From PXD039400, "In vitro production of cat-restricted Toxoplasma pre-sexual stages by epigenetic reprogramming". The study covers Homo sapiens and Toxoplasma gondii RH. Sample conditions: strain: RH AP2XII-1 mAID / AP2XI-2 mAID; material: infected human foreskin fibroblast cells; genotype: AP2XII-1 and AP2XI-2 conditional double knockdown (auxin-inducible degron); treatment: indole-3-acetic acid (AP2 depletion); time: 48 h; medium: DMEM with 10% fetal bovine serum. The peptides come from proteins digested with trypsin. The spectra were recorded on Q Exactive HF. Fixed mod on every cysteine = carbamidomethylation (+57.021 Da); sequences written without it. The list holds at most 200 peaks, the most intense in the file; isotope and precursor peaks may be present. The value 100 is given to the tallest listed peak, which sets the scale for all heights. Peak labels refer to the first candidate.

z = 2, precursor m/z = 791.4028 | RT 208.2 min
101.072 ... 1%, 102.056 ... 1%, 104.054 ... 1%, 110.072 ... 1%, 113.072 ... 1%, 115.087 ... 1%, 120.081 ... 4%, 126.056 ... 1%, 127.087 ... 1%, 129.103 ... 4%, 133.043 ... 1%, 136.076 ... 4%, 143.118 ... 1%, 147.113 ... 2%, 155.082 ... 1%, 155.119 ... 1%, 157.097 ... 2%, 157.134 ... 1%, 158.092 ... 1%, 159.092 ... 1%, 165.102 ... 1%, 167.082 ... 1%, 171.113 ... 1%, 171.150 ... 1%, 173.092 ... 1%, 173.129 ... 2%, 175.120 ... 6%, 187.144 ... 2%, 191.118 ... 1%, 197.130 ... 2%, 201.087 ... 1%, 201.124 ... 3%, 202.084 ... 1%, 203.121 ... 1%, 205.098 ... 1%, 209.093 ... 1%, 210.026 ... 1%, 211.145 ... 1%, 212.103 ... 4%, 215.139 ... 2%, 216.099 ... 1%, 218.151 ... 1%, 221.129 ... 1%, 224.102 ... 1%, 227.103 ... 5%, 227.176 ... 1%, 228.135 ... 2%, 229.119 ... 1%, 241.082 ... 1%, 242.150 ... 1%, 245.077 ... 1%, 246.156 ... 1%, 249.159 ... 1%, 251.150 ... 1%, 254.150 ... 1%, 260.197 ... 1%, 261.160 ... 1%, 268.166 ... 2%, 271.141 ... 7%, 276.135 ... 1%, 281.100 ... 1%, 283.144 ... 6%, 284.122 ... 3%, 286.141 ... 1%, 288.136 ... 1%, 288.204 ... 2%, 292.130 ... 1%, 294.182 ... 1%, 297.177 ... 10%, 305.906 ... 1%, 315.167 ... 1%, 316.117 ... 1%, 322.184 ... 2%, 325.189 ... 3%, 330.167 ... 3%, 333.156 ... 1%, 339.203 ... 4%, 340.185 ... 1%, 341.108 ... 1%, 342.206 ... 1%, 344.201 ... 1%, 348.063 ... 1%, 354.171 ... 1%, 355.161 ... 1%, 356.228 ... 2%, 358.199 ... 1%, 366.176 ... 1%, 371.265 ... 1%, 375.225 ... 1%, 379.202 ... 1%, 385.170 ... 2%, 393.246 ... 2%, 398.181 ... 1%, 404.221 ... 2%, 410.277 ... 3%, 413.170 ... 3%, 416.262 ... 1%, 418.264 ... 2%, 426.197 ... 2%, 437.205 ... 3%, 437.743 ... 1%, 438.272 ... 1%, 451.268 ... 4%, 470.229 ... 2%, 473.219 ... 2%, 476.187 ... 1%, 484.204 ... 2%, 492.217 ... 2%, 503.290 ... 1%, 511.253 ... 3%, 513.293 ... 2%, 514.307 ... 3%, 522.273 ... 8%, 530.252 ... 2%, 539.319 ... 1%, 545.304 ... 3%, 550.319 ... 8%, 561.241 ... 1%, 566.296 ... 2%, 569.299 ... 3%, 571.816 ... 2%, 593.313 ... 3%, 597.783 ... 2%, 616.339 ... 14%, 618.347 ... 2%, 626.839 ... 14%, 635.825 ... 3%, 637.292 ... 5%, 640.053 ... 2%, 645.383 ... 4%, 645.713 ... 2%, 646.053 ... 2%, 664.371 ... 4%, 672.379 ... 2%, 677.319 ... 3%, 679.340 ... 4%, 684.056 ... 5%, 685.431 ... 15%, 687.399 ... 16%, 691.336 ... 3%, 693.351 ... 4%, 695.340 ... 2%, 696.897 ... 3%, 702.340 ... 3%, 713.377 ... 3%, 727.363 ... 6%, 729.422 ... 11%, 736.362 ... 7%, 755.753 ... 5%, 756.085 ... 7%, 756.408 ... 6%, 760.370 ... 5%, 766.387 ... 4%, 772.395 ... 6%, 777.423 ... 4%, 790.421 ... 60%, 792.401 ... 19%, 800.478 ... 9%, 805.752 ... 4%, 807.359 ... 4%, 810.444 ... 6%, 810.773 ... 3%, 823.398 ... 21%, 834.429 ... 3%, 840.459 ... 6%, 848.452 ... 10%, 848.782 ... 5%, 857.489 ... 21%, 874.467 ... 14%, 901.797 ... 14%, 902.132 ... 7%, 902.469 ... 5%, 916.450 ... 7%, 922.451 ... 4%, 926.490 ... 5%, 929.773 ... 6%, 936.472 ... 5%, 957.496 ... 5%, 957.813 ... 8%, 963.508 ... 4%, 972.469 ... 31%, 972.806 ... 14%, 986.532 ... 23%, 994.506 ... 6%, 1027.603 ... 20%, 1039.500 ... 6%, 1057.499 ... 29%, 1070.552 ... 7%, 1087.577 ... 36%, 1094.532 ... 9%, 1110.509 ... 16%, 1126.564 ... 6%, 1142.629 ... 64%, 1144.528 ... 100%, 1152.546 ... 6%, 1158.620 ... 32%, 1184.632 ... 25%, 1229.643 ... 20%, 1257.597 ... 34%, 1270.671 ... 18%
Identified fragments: 175.120 is y1 +R; 246.156 is y2 +A; 522.273 is y4 +EF; 637.292 is y5 +D; 736.362 is y6 +V; 823.398 is y7 +S; 1057.499 is y9 +SF; 1144.528 is y10 +S; 1257.597 is y11 +L; 212.103 is b3 +GGP; 325.189 is b4 +L; 438.272 is b5 +L; 158.092 is y1-NH3; 1039.500 is y9-H2O; 410.277 is a5; 268.166 is int. GPL; 102.056 is Imm-E; 120.081 is Imm-F
Interpretation: GGPLLSSFSVDEFAR - near certain, 99%
Formula: C71H108N18O23 | Theoretical neutral mass: 1580.7835 Da | Explained intensity: 20% | Bonds covered: 10 of 14